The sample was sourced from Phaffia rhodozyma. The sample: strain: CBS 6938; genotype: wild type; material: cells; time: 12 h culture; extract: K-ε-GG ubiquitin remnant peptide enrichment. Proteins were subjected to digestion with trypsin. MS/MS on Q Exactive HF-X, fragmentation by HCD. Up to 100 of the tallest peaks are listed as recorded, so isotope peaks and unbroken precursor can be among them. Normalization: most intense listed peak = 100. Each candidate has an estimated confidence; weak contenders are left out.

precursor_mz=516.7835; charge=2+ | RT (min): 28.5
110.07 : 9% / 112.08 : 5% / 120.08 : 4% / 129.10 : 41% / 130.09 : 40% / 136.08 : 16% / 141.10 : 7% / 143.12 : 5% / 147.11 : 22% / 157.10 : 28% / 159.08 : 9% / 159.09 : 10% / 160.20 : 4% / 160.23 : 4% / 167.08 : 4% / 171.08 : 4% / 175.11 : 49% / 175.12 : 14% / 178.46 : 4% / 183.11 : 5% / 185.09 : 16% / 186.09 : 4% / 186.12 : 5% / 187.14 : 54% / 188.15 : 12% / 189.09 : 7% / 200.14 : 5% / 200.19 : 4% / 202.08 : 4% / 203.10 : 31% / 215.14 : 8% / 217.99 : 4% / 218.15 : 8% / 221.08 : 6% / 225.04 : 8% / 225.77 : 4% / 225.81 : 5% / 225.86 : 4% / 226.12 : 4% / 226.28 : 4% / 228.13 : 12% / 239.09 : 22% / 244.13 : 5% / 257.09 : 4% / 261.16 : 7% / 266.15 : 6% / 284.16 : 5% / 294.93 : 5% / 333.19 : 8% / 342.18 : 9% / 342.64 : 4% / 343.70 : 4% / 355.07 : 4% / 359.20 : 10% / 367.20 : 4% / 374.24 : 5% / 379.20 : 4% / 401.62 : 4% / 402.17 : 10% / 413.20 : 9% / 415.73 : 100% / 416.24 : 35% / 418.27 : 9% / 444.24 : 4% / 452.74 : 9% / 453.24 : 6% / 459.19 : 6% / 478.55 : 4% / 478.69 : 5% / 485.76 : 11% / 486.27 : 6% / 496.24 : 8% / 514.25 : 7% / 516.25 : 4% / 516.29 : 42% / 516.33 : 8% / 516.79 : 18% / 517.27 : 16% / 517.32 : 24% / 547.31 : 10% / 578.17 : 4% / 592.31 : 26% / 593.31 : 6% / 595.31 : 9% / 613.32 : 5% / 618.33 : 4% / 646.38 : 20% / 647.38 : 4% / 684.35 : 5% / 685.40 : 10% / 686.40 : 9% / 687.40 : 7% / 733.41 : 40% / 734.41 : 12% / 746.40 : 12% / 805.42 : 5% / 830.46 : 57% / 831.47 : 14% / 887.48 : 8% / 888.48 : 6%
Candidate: TTPSVETVAK [99%]
Monoisotopic mass: 1031.5499 Da | Precursor error: +2.5 ppm | Intensity explained: 45% | Cleavages seen: 7 of 9 | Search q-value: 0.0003 | Protein: type I protein arginine methyltransferase (A0A0F7SRX4) | Order not shown by the fragments: T7-V8
Marked peaks:
129.10 y(1)-H2O
130.09 y(1)-NH3
147.11 y(1)
175.11 a(2)
185.09 b(2)-H2O
200.14 y(2)-H2O
203.10 b(2)
218.15 y(2)
266.15 int PSV-H2O
284.16 int PSV
413.20 int PSVE
415.73 y(8)(2+)
416.24 y(8)(2+) M+1
418.27 y(4)
514.25 int PSVET
547.31 y(5)
613.32 int PSVETV
646.38 y(6)
647.38 y(6) M+1
733.41 y(7)
734.41 y(7) M+1
830.46 y(8)
831.47 y(8) M+1